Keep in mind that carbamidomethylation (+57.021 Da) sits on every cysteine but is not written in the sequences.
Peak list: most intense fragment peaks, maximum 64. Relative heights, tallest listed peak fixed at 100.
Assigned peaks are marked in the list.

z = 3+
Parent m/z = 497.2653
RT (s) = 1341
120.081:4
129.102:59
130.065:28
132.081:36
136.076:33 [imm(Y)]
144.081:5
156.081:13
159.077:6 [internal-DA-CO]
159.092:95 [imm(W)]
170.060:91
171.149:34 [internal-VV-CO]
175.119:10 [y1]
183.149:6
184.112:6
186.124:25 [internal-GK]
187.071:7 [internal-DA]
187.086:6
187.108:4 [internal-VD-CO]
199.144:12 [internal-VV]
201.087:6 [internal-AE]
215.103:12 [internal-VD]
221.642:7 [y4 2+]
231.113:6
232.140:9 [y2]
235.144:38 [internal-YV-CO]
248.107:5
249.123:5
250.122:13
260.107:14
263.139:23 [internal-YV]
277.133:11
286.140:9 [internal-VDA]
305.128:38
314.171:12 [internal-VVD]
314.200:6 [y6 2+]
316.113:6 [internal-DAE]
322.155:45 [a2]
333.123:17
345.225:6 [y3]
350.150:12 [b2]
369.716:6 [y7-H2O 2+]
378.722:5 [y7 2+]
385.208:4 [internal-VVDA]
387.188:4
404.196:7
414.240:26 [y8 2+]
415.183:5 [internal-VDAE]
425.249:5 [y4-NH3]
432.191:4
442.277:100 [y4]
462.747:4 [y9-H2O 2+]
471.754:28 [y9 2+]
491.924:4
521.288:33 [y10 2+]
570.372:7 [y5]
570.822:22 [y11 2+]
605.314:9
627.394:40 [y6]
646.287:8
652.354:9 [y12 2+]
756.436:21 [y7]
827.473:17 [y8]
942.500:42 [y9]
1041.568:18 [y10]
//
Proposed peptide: WYVVDAEGKPLGR (prob. 99%)
Modifications: none; Formula: C69H104N18O19; Bonds covered: 12 of 12; Taxon: Acetivibrio thermocellus; Measured neutral mass: 1488.774 Da; Stretches of unproven order: none

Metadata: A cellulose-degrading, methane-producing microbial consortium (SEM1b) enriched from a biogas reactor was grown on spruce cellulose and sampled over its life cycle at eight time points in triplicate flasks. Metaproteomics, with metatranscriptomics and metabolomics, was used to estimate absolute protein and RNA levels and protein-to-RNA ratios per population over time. Experimental condition: organism: SEM1b microbial consortium (Ruminiclostridium thermocellum, Coprothermobacter proteolyticus, Methanothermobacter thermautotrophicus and others); material: cells from culture; medium: spruce cellulose medium; time: 13 h. Enzyme used for proteolysis: trypsin. The instrument was Q Exactive, and the fragmentation method was HCD.